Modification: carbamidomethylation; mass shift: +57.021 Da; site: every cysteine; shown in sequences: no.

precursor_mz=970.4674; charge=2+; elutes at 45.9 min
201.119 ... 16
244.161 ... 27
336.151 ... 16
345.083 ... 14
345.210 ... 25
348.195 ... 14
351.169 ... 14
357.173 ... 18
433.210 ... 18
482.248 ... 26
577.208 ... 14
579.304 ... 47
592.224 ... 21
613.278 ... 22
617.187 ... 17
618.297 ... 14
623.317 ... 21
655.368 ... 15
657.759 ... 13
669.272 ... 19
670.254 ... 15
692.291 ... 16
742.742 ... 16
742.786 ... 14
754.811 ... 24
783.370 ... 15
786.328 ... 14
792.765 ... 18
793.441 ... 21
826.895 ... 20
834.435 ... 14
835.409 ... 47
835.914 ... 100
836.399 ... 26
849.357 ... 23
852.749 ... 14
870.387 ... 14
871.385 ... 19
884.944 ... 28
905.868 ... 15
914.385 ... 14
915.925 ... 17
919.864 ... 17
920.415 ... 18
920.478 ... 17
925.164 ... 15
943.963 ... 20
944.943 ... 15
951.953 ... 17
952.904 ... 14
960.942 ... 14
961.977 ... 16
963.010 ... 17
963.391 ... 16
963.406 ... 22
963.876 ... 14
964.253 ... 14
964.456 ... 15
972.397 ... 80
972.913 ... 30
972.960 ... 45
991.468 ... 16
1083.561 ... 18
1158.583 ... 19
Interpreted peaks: 244.161 = y2, 345.210 = y3, 579.304 = y5, 793.441 = y7, 1158.583 = y10, 835.409 = y15²⁺, 884.944 = y16²⁺, 826.895 = y15-NH3²⁺, 351.169 = b4-NH3, 961.977 = precursor-NH3²⁺
Leading candidate: GNVPVEGQ[Deamidated]TTYTISFTPK
Chance of being right: 45%
Measured neutral mass: 1938.920 Da

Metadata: Conditions of this sample: organism: Macaca fascicularis; material: sperm. Digestion: trypsin. What were the spectra measured on? timsTOF Pro.